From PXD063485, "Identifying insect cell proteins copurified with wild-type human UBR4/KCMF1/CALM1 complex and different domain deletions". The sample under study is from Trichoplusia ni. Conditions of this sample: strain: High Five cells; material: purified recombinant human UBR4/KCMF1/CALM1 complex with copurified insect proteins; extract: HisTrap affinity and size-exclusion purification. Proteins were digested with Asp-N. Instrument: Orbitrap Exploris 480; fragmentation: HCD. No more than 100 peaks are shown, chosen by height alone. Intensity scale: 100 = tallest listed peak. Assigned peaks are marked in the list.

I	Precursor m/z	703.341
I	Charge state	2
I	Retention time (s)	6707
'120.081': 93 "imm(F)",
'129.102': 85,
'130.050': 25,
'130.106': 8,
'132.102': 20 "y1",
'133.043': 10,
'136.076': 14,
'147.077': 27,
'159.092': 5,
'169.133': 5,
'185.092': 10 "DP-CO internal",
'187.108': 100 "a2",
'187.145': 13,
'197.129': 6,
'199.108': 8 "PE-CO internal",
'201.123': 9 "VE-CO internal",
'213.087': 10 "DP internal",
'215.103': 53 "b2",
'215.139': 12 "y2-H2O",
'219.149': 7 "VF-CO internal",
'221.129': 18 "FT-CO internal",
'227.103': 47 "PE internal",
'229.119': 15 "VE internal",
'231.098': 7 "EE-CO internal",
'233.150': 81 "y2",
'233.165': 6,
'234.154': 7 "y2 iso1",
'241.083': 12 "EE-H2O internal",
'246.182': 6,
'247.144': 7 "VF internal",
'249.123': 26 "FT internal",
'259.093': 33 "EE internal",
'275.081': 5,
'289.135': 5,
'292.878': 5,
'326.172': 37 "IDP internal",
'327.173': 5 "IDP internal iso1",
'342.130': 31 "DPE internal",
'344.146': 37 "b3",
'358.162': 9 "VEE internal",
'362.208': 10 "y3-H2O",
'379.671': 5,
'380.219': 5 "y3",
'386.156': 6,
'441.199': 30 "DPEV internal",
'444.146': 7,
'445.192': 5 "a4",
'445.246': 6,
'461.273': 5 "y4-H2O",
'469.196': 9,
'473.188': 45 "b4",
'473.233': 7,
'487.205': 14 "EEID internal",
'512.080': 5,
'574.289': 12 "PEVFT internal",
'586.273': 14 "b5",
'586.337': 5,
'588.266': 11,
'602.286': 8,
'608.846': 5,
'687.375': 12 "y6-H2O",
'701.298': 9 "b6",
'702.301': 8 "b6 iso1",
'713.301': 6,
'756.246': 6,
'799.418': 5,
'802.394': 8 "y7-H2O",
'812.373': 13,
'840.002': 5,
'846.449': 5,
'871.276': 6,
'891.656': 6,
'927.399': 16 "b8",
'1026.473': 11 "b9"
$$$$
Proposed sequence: DVEEIDPEVFTI
Assignment confidence: 99%
PTMs: none
Molecular formula: C63H96N12O24
Share of listed intensity explained: 72%
Bond coverage: 9 of 11
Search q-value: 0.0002
Measured neutral mass: 1404.667 Da
Residues the ladder does not order: D1-V2, P7-E8